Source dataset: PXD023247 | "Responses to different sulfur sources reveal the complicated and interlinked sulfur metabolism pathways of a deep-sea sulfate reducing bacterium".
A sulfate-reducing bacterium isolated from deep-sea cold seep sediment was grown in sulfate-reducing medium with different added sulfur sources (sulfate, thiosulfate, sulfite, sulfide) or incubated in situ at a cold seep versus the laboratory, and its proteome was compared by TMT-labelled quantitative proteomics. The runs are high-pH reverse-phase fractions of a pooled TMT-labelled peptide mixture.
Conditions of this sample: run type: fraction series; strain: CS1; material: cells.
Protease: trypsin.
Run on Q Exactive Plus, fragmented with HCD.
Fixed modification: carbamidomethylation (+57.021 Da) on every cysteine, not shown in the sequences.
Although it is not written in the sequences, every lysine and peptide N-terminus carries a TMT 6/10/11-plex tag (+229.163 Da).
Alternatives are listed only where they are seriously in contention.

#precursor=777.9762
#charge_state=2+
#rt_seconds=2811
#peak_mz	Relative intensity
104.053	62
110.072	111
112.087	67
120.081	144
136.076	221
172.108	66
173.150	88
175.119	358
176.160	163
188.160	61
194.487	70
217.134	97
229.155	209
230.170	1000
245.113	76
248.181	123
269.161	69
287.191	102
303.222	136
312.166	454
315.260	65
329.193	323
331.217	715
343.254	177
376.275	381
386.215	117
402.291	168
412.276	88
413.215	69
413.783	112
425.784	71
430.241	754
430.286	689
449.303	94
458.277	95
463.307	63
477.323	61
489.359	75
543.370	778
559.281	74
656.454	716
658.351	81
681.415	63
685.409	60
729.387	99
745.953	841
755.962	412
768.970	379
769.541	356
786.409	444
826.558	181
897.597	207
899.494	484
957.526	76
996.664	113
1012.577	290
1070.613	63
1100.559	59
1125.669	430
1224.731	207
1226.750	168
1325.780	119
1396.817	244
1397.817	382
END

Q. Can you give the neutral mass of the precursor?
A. That works out to 1553.938 Da: (m/z − 1.00728) × 2.

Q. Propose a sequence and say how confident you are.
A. TVLILGAVETPGR, probability 99%

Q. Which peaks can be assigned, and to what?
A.
175.12: y1 +R
329.19: y3 +PG
430.24: y4 +T
559.28: y5 +E
658.35: y6 +V
729.39: y7 +A
786.41: y8 +G
899.49: y9 +L
1012.58: y10 +I
1125.67: y11 +L
1224.73: y12 +V
331.22: b1 +T
430.29: b2 +V
543.37: b3 +L
656.45: b4 +I
769.54: b5 +L
826.56: b6 +G
897.60: b7 +A
996.66: b8 +V
1226.75: b10 +ET
312.17: y3-NH3
413.22: y4-NH3
412.28: b2-H2O
303.22: a1
402.29: a2
768.97: precursor-H2O²⁺
112.09: immonium R-NH3
230.17: intact tag

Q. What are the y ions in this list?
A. y1, y3, y4, y5, y6, y7, y8, y9, y10, y11 and y12.